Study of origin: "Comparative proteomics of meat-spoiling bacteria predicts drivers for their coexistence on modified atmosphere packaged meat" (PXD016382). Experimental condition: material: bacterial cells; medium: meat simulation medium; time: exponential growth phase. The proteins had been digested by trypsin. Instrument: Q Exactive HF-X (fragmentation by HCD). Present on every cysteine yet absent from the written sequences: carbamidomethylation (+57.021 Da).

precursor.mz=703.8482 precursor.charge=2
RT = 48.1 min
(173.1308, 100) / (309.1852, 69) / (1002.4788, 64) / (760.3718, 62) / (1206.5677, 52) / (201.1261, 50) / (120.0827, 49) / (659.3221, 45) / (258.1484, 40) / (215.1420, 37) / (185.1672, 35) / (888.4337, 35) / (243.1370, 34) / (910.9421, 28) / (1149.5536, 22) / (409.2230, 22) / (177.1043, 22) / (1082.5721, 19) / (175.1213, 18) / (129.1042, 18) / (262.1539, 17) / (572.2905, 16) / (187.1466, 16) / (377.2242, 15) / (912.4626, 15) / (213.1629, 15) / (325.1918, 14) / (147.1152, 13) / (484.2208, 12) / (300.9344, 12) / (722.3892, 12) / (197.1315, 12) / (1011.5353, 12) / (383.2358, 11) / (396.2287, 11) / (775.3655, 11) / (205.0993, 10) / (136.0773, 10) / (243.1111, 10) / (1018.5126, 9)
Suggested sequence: SLGFNQTSYFSR
Confidence: 0.99
Modifications: none | Monoisotopic mass: 1405.6626 Da | Bonds covered: 10 of 11 | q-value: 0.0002 | Protein: AraC family transcriptional regulator (RAK27_04125, A0AAW9JQI8) | Location: 145-156 | Organism: Carnobacterium maltaromaticum | Observed mass: 1405.682 Da | Order not fixed by the main ion series: S1-L2
Interpreted peaks: 175.1213: y1, 262.1539: y2, 409.2230: y3, 572.2905: y4, 659.3221: y5, 760.3718: y6, 888.4337: y7, 1002.4788: y8, 1149.5536: y9, 1206.5677: y10, 201.1261: b2, 258.1484: b3, 173.1308: a2, 177.1043: GF-CO internal, 205.0993: GF internal, 243.1111: NQ internal, 120.0827: immonium F, 136.0773: immonium Y
Probably co-isolated: NPIAVAEALSHER, 2+, precursor 703.88. Ions: 325.1918: b3, 396.2287: b4, 912.4626: y8, 1011.5353: y9, 1082.5721: y10